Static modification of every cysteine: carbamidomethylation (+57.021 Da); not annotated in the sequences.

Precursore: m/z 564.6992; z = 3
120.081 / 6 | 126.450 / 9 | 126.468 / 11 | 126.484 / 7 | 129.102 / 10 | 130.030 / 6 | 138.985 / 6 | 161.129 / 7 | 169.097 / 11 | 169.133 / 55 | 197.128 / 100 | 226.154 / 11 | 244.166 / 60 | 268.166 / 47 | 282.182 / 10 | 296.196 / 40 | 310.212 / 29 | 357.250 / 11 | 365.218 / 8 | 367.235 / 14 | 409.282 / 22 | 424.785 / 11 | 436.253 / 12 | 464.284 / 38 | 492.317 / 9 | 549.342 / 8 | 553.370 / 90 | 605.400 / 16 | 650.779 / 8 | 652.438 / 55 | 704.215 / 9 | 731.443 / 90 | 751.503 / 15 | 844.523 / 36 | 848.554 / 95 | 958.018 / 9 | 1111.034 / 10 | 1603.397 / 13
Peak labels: 244.166 = y2; 357.250 = y3; 553.370 = y5; 652.438 = y6; 751.503 = y7; 848.554 = y8; 424.785 = y8++; 197.128 = b2; 296.196 = b3; 464.284 = b5; 731.443 = b8; 844.523 = b9; 129.102 = y1-H2O; 226.154 = y2-H2O; 169.133 = a2; 169.097 = int PA; 268.166 = int VPA; 282.182 = int PAL; 310.212 = int LPV; 365.218 = int PVPA; 367.235 = int VPAV; 409.282 = int LPVV; 436.253 = int PAVPA; 492.317 = int PVVPV; 549.342 = int PAVPAL; 605.400 = int PVVPVL
Peptide matches:
- VPVPAVPALPVVPVLPK | 99%
PTMs: none; Calculated mass: 1691.0749 Da; Bonds covered: 10 of 16; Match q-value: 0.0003; Observed mass: 1691.076 Da; Order taken from the database: V1-P2, P4-A5, V6-A8, P13-V14, P16-K17

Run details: Sample species: Sordaria macrospora. Experimental condition: strain: R19027 (wild type); genotype: wild type; genome: PRJNA391581; material: mycelium; time: 7 days; medium: BMM liquid medium; method: trypsin digestion, pH 8. The protease used was trypsin.